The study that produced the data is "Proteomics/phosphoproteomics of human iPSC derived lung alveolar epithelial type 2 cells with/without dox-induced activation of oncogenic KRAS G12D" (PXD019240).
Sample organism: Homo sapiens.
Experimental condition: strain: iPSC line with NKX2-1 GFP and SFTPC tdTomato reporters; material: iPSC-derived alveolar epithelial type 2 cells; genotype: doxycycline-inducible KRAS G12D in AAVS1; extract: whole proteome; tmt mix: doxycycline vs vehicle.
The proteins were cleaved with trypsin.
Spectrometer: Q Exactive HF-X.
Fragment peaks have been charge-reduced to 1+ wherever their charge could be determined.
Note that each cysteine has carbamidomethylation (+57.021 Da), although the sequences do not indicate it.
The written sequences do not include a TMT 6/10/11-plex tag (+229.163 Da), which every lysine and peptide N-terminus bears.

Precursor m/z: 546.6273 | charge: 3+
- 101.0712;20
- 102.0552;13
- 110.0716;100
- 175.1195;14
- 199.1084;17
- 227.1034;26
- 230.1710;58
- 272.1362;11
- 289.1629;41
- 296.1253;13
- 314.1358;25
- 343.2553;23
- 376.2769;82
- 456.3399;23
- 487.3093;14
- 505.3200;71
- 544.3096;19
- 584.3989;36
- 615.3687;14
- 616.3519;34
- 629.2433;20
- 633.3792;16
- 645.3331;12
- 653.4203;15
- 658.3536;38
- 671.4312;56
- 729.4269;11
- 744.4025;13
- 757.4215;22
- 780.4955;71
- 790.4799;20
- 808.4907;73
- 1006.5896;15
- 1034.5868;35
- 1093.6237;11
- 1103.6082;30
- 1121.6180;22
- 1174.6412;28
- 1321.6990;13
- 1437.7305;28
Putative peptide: WQNVHVQIDNR
Match confidence: confident, 99%
Calculated monoisotopic mass: 1636.8637 Da | Mass error: -2.2 ppm | Order taken from the database: W1-Q2, I8-D9
Peak labels: 110.0716 is immonium H | 230.1710 is tag ion | 289.1629 is y2 | 658.3536 is b3 | 1103.6082 is b7-18 | 757.4215 is b4 | 1121.6180 is b7 | 101.0712 is immonium Q | 544.3096 is b2 | 175.1195 is y1 | 744.4025 is y6 | 645.3331 is y5 | 729.4269 is a4 | 272.1362 is y2-17